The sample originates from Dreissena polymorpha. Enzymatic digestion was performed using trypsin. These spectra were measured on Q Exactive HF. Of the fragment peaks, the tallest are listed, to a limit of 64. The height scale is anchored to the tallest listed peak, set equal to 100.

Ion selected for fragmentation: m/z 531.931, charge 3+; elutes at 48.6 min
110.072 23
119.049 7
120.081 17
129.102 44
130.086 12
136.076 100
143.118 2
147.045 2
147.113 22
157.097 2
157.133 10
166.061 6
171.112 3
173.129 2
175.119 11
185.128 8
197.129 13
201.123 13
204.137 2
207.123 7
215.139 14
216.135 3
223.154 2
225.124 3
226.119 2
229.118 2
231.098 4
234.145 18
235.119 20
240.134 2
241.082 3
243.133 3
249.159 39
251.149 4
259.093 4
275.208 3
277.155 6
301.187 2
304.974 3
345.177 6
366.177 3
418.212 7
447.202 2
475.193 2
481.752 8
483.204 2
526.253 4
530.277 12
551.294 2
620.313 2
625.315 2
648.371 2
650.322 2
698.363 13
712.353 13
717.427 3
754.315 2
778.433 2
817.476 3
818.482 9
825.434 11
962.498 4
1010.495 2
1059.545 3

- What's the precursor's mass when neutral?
  Using (m/z − 1.00728) × 3, the mass is 1592.771 Da.

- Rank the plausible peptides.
  YIEEPHISVYESK
Certainty: 99%

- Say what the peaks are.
  110.072 = imm(H), 129.102 = y1-H2O, 130.086 = y1-NH3, 136.076 = imm(Y), 147.113 = y1, 173.129 = int IS-CO, 201.123 = int IS, 207.123 = int PH-CO, 215.139 = int IE-CO, 216.135 = y2-H2O, 223.154 = int HI-CO, 225.124 = int IE-H2O, 231.098 = int EE-CO, 234.145 = y2, 235.119 = int PH, 241.082 = int EE-H2O, 243.133 = int IE, 249.159 = a2, 251.149 = int HI, 259.093 = int EE, 277.155 = b2, 345.177 = y3-H2O, 481.752 = y8 2+, 526.253 = y4, 530.277 = y9 2+, 625.315 = y5, 650.322 = y11-H2O 2+, 712.353 = y6, 825.434 = y7, 962.498 = y8, 1059.545 = y9

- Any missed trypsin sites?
  None.